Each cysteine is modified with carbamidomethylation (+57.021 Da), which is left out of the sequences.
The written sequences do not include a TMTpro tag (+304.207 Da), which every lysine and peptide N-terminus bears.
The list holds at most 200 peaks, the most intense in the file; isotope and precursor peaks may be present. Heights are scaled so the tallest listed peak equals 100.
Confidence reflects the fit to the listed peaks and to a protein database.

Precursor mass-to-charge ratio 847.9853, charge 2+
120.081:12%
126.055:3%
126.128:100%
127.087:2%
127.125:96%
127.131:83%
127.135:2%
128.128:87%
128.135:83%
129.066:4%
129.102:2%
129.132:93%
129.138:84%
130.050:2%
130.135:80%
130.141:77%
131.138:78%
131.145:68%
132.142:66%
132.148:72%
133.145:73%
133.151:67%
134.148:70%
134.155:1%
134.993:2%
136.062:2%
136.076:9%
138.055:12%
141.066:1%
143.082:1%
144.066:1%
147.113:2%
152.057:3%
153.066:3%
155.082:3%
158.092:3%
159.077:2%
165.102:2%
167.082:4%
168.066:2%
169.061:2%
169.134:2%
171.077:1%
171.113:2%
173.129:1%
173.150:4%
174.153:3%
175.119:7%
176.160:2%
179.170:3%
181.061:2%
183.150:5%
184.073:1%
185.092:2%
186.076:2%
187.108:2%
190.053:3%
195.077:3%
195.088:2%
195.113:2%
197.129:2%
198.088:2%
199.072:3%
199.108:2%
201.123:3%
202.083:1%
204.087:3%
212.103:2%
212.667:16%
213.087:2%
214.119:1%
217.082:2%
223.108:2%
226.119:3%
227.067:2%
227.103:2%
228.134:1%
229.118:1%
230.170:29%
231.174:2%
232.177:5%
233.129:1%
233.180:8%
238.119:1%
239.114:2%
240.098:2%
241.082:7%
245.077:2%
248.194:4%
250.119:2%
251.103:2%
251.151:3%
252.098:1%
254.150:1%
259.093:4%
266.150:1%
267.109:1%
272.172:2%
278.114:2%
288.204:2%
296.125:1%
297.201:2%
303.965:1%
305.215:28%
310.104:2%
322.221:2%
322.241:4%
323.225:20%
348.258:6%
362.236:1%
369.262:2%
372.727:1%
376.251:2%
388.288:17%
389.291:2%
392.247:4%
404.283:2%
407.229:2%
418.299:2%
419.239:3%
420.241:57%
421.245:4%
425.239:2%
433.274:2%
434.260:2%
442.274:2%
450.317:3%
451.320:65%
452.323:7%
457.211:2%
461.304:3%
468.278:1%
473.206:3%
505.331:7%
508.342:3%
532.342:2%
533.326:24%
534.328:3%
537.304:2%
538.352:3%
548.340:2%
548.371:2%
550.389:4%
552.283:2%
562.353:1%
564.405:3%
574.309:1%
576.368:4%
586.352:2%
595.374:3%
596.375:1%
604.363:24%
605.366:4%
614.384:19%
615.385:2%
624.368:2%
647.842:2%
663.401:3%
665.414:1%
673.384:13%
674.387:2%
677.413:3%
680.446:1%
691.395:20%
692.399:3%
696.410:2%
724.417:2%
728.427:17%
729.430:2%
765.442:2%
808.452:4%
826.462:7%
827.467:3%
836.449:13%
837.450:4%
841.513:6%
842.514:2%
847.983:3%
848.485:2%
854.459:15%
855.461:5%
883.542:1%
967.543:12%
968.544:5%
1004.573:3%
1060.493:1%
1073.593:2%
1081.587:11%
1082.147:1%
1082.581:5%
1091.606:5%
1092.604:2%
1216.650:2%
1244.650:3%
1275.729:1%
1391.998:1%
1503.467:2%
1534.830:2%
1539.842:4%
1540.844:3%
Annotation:
451.320: y1
614.384: y2
728.427: y3
841.513: y4
1004.573: y5
1091.606: y6
1275.729: y8
420.241: b1
533.326: b2
604.363: b3
691.395: b4
854.459: b5
967.543: b6
1081.587: b7
1244.650: b8
596.375: y2-18
1073.593: y6-18
537.304: y6-18^2
586.352: b3-18
673.384: b4-18
836.449: b5-18
392.247: a1
505.331: a2
576.368: a3
663.401: a4
826.462: a5
1216.650: a8
847.983: precursor^2
141.066: int AS-18
159.077: int AS
223.108: int SY-28
228.134: int LN
250.119: int NY-28
251.103: int SY
278.114: int NY
136.076: immonium Y
305.215: whole tag
126.128: tag reporter
127.125: tag reporter
127.131: tag reporter
127.135: tag reporter
128.128: tag reporter
128.135: tag reporter
129.132: tag reporter
129.138: tag reporter
130.135: tag reporter
130.141: tag reporter
131.138: tag reporter
131.145: tag reporter
132.142: tag reporter
132.148: tag reporter
133.145: tag reporter
133.151: tag reporter
134.148: tag reporter
134.155: tag reporter
421.245: b1+i
452.323: y1+i
534.328: b2+i
605.366: b3+i
615.385: y2+i
674.387: b4-18+i
692.399: b4+i
729.430: y3+i
827.467: a5+i
837.450: b5-18+i
842.514: y4+i
848.485: precursor^2+i
855.461: b5+i
968.544: b6+i
1082.581: b7+i
1092.604: y6+i
What it could be:
#1 DLASYLNYK (99%)
Modifications: only the fixed ones; Elemental formula: C66[13C]14H125N13[15N]4O22; Error: +1.4 ppm; Cleavages seen: 8 of 8; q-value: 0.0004; Protein match: Transmembrane protein 214 (Tmem214, Q8BM55); Precursor neutral mass: 1693.956 Da

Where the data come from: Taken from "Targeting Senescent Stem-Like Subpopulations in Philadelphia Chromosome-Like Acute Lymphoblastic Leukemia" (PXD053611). Organism of origin: Mus musculus. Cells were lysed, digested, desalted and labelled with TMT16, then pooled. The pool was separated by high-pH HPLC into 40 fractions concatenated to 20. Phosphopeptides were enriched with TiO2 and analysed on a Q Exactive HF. Conditions of this sample: run type: fraction series; material: leukemia cells from xenograft; health: CRLF2-rearranged Ph-like B-cell acute lymphoblastic leukemia; treatment: ruxolitinib in vivo; extract: TiO2 phosphopeptide enrichment; mixed channels: ruxolitinib 0, 3, 7, 28, 56 days in two xenograft models; fraction: 17. Cleavage enzyme: trypsin. Precursors were fragmented using HCD; instrument: Q Exactive HF.